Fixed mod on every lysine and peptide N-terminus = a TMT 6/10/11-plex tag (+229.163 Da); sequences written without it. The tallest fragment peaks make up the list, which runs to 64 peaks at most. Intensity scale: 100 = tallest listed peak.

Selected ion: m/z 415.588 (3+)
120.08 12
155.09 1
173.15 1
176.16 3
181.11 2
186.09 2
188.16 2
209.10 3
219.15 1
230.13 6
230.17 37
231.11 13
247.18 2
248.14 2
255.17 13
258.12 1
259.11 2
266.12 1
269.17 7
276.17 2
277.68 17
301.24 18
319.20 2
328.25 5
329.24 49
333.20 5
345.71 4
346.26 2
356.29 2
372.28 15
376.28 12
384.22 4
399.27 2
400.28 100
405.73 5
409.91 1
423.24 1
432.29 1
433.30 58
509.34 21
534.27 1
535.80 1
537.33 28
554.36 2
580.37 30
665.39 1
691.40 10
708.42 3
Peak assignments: 120.08: immonium F | 181.11: internal AH-CO | 209.10: internal AH | 230.17: cleaved tag | 266.12: internal HQ | 269.17: b3 2+ | 301.24: a1 | 329.24: b1 | 333.20: b4 2+ | 372.28: a2 | 376.28: y1 | 400.28: b2 | 409.91: prec-NH3 3+ | 433.30: y2 | 509.34: a3 | 537.33: b3 | 580.37: y3 | 665.39: b4 | 691.40: y4-NH3 | 708.42: y4
Peptide: VAHQFGK (very high)
PTMs: only the fixed ones
Formula: C52[13C]8H95N13[15N]2O13
Explained intensity: 80%
Bond coverage: 6 of 6
Measured neutral mass: 1243.742 Da
Residues whose order the peaks leave open: none

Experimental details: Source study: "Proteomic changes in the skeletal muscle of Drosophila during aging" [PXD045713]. The biological material was derived from Drosophila melanogaster. Recorded for this sample: run type: fraction series; strain: w1118; material: thorax (skeletal muscle), male; mixed conditions: age 1 week and 8 weeks; fraction: 2. Protease used: trypsin. The mass spectrometer used was Orbitrap Fusion, with HCD as the fragmentation method.